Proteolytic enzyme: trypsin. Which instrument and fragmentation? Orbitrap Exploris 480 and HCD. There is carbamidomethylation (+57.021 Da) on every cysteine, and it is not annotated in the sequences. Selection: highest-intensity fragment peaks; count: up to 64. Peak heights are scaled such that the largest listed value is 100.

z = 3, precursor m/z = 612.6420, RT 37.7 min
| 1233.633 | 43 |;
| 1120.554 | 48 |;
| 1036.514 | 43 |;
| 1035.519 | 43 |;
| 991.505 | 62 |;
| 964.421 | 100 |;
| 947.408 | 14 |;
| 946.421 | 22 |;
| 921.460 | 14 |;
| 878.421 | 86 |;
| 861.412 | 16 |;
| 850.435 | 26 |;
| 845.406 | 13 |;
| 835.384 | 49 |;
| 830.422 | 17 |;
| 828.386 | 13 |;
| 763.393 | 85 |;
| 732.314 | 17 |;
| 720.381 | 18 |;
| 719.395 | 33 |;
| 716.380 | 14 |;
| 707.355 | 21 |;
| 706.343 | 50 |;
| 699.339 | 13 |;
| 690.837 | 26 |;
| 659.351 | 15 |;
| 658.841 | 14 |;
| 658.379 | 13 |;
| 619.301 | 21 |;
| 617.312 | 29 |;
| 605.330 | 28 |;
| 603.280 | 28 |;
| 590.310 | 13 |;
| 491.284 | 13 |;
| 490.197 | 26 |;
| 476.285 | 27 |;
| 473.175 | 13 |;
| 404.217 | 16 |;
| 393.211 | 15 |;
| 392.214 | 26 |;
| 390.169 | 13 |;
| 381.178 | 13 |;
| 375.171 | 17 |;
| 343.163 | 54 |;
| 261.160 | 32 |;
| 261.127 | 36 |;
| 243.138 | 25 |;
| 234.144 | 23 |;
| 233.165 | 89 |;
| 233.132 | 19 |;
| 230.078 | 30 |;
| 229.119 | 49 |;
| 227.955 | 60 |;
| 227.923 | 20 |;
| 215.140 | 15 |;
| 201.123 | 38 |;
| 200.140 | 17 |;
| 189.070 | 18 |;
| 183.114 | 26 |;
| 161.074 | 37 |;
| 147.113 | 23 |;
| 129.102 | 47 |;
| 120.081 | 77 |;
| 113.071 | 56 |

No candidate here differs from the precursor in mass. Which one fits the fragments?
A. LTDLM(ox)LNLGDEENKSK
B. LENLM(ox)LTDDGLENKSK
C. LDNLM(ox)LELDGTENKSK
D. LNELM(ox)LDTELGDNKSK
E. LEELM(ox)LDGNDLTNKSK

Select C (LDNLM(ox)LELDGTENKSK).

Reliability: 99%
Peak annotations:
y1	147.113
y2	234.144
y4	476.285
y5	605.330
y7	763.393
y8	878.421
y9	991.505
y10	1120.554
y11	1233.633
y11²⁺	617.312
y12²⁺	690.837
b2	229.119
b3	343.163
b5	603.280
b7	845.406
y1-H2O	129.102
y12-CH4SO²⁺	658.841
b6-NH3	699.339
b7-NH3	828.386
a2	201.123
internal NLM(ox)	375.171
internal M(ox)LE	390.169
internal DNLM(ox)	490.197